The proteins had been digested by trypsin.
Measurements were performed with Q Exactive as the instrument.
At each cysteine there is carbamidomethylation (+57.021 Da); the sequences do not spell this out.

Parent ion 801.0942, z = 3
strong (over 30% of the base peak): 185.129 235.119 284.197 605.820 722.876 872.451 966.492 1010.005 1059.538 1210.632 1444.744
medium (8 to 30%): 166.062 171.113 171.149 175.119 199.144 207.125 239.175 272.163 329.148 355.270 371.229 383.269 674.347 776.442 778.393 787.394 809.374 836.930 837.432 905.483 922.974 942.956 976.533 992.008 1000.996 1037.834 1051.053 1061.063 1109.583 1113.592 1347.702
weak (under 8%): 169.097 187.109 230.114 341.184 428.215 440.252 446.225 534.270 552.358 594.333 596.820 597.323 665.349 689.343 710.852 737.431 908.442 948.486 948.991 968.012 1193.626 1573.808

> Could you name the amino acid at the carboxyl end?
Arginine, R.

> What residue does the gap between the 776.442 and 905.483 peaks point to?
The spacing comes out at 129.041. That corresponds to glutamate (E), residue mass 129.043.

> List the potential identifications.
LAVVSSTAVEPHPHAEGGFLLNR
Probability correct: 99%

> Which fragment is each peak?
169.097 = VS-H2O internal; 171.113 = AV internal; 171.149 = VV-CO internal; 175.119 = y1; 185.129 = b2; 187.109 = VS internal; 199.144 = VV internal; 207.125 = PH-CO internal; 235.119 = PH internal; 272.163 = TAV internal; 284.197 = b3; 355.270 = a4; 383.269 = b4; 596.820 = y11-H2O^2; 605.820 = y11^2; 665.349 = y12-H2O^2; 674.347 = y12^2; 722.876 = y13^2; 776.442 = y7; 778.393 = y14-H2O^2; 787.394 = y14^2; 836.930 = y15^2; 837.432 = y15^2 iso1; 872.451 = y16^2; 905.483 = y8; 922.974 = y17^2; 966.492 = y18^2; 1000.996 = y19-H2O^2; 1010.005 = y19^2; 1059.538 = y20^2; 1210.632 = y11; 1347.702 = y12; 1444.744 = y13

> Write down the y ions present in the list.
y1, y7, y8, y11, y12, y13, y14, y15, y16, y17, y18, y19 and y20.

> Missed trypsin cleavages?
None.

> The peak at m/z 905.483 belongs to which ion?
m/z 905.483 represents y8, namely the last 8 residues (EGGFLLNR), charge 1+.